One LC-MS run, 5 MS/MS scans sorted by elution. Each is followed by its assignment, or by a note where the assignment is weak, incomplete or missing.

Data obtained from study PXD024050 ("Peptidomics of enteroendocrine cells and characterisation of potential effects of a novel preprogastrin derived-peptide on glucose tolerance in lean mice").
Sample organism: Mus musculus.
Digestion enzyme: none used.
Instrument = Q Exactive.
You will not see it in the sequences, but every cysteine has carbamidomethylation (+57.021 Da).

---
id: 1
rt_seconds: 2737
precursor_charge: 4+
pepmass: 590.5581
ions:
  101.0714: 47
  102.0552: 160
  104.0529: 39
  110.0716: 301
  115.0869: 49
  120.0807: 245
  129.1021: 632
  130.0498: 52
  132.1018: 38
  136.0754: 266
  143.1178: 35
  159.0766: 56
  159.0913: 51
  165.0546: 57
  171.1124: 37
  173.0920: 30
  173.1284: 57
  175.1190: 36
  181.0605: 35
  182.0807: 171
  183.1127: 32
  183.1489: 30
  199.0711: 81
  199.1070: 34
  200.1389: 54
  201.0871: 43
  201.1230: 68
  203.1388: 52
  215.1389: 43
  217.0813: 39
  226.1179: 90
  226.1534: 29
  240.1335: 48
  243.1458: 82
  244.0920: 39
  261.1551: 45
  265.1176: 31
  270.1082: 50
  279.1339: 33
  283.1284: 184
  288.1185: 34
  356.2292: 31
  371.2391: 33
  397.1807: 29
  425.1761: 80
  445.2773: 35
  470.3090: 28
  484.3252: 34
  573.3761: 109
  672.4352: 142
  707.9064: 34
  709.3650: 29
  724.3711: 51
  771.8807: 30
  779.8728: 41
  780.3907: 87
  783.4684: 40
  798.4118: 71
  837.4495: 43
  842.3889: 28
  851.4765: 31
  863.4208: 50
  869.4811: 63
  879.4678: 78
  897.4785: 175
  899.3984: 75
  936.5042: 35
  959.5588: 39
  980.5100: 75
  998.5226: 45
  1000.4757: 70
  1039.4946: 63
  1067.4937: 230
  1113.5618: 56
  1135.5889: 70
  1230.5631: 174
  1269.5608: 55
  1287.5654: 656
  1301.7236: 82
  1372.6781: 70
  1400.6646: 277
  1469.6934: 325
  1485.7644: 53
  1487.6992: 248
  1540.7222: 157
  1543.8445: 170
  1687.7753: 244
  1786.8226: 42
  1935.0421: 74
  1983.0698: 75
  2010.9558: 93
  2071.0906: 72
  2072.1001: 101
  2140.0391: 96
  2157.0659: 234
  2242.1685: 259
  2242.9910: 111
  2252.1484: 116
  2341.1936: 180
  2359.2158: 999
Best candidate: [Acetyl]-SSAHFNRGPAYGLSAEVKNKLA [99%]
Fragment assignments:
ion	m/z
y2	203.1388
y4	445.2773
y5	573.3761
y6	672.4352
y9	959.5588
y18	1935.0421
y19	2072.1001
b1	130.0498
b2	217.0813
b3	288.1185
b4	425.1761
b7	842.3889
b8	899.3984
b10	1067.4937
b11	1230.5631
b12	1287.5654
b13	1400.6646
b14	1487.6992
b15++	779.8728
b16	1687.7753
b17	1786.8226
b20	2157.0659
b21++	1135.5889
y7-H2O	783.4684
b2-H2O	199.0711
b3-H2O	270.1082
b12-H2O	1269.5608
b14-H2O	1469.6934
b15-H2O	1540.7222
b19-H2O	2010.9558
b20-NH3	2140.0391
b21-H2O	2252.1484
a1	102.0552
a4	397.1807
a13	1372.6781
prec	2359.2158
internal-GL-CO	143.1178
internal-SA	159.0766
internal-GL	171.1124
internal-AE-CO	173.0920
internal-LS-CO	173.1284
internal-LS-H2O	183.1127
internal-AE	201.0871
internal-LS	201.1230
internal-GPA	226.1179
internal-KN	243.1458
internal-NKL	356.2292
internal-KNK	371.2391
internal-VKNK	470.3090
internal-KNKL	484.3252
Imm-H	110.0716
Imm-F	120.0807
Imm-Y	136.0754

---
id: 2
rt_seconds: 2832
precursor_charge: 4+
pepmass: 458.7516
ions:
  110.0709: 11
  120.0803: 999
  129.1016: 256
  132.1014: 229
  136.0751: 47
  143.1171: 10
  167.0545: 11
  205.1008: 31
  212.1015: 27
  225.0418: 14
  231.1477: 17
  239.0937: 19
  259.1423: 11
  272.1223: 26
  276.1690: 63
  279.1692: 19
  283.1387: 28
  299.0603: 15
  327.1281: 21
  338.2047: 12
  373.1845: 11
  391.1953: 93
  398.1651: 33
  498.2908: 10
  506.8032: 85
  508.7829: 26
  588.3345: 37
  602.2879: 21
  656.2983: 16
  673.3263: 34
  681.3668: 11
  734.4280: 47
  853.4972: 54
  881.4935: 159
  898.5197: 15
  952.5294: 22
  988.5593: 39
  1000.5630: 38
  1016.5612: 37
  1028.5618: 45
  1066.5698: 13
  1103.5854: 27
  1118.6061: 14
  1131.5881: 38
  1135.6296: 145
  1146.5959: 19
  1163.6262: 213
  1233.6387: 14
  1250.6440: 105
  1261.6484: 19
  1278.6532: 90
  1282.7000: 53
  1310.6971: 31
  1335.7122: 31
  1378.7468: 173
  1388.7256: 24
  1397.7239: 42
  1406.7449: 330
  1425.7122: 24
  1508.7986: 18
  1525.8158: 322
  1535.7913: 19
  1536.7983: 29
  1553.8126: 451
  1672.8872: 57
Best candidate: FKDPNAPKRPPSAFFL [99%]
Fragment assignments:
ion	m/z
y1	132.1014
y2	279.1692
b2	276.1690
b3	391.1953
b5	602.2879
b6	673.3263
b12	1335.7122
b13	1406.7449
b14	1553.8126
b2-NH3	259.1423
b3-H2O	373.1845
b6-NH3	656.2983
b13-H2O	1388.7256
b14-H2O	1535.7913
b14-NH3	1536.7983
a13	1378.7468
a14	1525.8158
internal-PN	212.1015
internal-PNA	283.1387
internal-DPN	327.1281
internal-DPNA	398.1651
Imm-F	120.0803

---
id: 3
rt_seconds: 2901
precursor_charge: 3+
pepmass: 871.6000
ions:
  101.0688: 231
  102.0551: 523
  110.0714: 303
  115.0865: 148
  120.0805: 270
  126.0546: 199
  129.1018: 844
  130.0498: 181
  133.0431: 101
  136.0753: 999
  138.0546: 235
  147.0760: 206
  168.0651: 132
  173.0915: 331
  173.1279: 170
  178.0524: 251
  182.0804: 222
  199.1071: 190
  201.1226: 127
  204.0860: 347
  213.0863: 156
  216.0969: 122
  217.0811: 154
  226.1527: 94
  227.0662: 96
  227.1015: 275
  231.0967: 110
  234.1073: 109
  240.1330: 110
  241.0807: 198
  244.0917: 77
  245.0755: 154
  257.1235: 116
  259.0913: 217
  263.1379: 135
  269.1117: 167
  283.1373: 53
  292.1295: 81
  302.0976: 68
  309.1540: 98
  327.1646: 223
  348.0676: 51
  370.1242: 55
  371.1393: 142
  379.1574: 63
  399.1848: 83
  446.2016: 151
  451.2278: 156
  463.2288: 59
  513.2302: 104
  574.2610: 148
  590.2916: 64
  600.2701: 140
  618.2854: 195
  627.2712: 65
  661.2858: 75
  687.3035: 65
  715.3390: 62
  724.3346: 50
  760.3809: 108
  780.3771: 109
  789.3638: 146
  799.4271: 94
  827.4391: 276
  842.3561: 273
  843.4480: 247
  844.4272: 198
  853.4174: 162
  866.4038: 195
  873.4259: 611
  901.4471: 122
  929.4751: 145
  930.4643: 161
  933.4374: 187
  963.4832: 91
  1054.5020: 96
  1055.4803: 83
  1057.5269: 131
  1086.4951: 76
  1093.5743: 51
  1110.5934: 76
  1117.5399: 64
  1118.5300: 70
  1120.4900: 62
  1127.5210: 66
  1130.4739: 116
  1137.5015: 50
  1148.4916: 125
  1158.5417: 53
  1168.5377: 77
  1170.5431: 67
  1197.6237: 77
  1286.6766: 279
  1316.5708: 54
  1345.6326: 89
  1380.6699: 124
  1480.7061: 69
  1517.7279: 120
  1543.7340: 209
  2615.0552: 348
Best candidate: EEDDDDEDGDEDEEDEDEDEAGP [60%]
Fragment assignments:
ion	m/z
y2	173.0915
b2	259.0913
b2-H2O	241.0807
a1	102.0551
a2	231.0967

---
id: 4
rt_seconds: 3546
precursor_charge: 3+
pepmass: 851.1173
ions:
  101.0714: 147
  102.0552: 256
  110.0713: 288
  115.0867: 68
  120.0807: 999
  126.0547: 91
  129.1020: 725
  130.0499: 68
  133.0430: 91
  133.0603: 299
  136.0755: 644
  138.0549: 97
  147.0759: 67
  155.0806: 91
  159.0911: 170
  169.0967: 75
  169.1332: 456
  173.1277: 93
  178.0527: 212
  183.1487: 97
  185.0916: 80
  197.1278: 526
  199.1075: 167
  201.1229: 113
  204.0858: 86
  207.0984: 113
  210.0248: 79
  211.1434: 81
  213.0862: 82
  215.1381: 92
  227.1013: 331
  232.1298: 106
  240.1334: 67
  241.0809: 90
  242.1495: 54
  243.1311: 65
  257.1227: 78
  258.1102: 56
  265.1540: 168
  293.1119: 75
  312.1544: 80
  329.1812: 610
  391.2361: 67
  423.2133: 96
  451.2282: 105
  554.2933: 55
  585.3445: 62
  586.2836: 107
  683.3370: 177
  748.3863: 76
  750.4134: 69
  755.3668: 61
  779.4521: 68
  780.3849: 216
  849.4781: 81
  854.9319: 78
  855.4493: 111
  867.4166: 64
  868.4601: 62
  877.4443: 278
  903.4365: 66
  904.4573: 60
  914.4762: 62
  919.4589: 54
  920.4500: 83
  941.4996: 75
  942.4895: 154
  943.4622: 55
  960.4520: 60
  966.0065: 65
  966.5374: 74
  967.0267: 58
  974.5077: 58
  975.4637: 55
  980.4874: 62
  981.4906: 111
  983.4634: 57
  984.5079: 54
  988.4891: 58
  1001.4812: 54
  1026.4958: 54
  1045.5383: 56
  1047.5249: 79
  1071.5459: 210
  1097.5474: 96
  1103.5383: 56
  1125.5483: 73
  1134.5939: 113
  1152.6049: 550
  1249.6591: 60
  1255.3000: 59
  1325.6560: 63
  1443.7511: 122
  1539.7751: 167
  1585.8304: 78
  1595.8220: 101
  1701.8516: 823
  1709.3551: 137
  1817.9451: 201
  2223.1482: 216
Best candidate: KEELHLVMTAPPPPPPPVYEPVN [90%]
Fragment assignments:
ion	m/z
y1	133.0603
y2	232.1298
y3	329.1812
b6	750.4134
b7	849.4781
b10	1152.6049
b11	1249.6591
b13	1443.7511
b20	2223.1482
y3-NH3	312.1544
b2-H2O	240.1334
b3-H2O++	185.0916
b10-H2O	1134.5939
internal-PPPV	391.2361
internal-PPPVY	554.2933
internal-PPVYE	586.2836
internal-PPPVYE	683.3370
Imm-E	102.0552
Imm-H	110.0713
Imm-Y	136.0755

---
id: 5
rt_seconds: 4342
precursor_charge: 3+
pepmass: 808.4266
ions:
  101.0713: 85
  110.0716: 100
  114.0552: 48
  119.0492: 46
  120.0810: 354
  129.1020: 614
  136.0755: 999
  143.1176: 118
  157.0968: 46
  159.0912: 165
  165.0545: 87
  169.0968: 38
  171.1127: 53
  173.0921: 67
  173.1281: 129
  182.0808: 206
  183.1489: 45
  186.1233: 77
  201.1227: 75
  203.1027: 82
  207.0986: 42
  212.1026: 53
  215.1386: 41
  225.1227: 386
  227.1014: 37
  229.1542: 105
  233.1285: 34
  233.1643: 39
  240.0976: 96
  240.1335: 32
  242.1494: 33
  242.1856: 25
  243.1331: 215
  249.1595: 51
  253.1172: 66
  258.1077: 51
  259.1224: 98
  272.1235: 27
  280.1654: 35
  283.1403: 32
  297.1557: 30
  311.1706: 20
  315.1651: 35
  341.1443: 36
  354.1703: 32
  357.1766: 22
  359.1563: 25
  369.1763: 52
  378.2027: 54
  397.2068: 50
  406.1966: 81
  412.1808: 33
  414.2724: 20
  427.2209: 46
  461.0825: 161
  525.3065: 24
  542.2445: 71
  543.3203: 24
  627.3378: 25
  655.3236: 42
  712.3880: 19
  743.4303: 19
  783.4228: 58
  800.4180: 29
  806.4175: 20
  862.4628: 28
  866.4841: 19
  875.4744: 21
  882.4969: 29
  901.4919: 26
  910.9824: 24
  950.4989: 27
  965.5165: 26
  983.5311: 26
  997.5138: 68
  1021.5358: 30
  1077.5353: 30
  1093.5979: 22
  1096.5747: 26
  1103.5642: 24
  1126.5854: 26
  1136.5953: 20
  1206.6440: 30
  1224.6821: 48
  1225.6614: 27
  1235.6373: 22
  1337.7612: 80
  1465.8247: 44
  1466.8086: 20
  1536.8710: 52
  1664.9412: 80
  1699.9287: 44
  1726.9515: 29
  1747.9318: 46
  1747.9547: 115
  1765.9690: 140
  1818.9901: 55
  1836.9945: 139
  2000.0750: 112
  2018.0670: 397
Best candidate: [Acetyl]-SLYPSLEDLKVDKVIQAQTAY [90%]
Fragment assignments:
ion	m/z
y1	182.0808
y2	253.1172
y3	354.1703
y10	1136.5953
y18	2018.0670
b2	243.1331
b3	406.1966
y8-H2O	875.4744
y18-H2O	2000.0750
b2-H2O	225.1227
a2	215.1386
a3	378.2027
internal-PSLE	427.2209
internal-PSLED	542.2445
internal-PSLEDL	655.3236
Imm-Q	101.0713
Imm-Y	136.0755